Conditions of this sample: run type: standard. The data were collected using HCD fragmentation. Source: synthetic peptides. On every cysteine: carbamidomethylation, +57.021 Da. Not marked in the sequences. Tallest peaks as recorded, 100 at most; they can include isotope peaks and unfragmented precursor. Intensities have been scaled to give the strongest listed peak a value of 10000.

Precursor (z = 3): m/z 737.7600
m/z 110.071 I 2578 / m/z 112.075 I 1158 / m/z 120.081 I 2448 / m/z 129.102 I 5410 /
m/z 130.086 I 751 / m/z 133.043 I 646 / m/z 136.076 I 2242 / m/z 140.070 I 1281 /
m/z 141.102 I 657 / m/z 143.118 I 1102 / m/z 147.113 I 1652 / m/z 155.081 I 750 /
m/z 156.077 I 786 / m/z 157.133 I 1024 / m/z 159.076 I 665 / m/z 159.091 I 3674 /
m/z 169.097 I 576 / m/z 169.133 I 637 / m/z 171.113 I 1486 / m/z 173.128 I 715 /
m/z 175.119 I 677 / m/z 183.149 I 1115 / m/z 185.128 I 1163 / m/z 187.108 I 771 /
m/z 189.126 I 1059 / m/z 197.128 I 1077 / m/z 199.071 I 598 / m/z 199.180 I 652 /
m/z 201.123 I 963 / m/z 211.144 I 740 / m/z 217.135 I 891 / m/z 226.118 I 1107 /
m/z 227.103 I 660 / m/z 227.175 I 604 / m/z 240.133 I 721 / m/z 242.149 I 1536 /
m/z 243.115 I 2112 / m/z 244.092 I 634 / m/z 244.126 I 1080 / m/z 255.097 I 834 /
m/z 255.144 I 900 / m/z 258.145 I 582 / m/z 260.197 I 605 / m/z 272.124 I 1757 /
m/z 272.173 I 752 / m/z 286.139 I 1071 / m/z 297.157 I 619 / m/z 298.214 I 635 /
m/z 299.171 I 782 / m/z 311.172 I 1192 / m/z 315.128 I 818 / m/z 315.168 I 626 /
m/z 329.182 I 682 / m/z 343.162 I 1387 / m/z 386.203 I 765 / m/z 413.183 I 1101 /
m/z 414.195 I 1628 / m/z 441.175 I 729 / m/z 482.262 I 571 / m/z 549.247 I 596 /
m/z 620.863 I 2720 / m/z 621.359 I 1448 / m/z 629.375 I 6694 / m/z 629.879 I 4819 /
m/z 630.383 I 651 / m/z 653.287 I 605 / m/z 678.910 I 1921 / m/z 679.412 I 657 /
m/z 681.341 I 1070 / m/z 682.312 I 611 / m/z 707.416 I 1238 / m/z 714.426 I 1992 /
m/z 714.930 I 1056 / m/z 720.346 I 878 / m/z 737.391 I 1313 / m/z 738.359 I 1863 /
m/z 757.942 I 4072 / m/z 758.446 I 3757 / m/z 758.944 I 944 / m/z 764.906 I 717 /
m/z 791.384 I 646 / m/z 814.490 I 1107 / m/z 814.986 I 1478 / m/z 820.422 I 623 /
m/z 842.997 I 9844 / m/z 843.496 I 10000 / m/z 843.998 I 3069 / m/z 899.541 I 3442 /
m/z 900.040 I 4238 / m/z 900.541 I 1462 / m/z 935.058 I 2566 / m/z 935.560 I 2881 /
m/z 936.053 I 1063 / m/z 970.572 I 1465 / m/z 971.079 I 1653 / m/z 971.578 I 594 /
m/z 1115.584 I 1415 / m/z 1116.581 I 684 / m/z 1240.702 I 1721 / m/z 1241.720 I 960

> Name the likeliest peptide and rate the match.
GDVAALGLSAVPPTRVPGPLAPR
ID confidence: 99%

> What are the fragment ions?
y1 at 175.119; y2 at 272.173; y7 at 707.416; y12 2+ at 629.375; y13 2+ at 678.910; y14 2+ at 714.426; y15 2+ at 757.942; y16 2+ at 814.490; y17 2+ at 842.997; y18 2+ at 899.541; y19 2+ at 935.058; y20 2+ at 970.572; b3 at 272.124; b4 at 343.162; b5 at 414.195; y2-NH3 at 255.144; y12-NH3 2+ at 620.863; a3 at 244.126; a4 at 315.168; a5 at 386.203; int. GLS-H2O at 240.133; int. VAA at 242.149; int. GLS at 258.145; int. DVA at 286.139; int. GLSA at 329.182; y12 2+ iso1 at 629.879; y12 2+ iso2 at 630.383; y13 2+ iso1 at 679.412; y14 2+ iso1 at 714.930; y15 2+ iso1 at 758.446; y15 2+ iso2 at 758.944; y16 2+ iso1 at 814.986; y17 2+ iso1 at 843.496; y17 2+ iso2 at 843.998; y18 2+ iso1 at 900.040; y18 2+ iso2 at 900.541; y19 2+ iso1 at 935.560; y20 2+ iso1 at 971.079; y20 2+ iso2 at 971.578

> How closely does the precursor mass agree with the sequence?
+2.1 ppm, based on a calculated m/z of 737.7585.

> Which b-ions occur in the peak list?
b3, b4 and b5.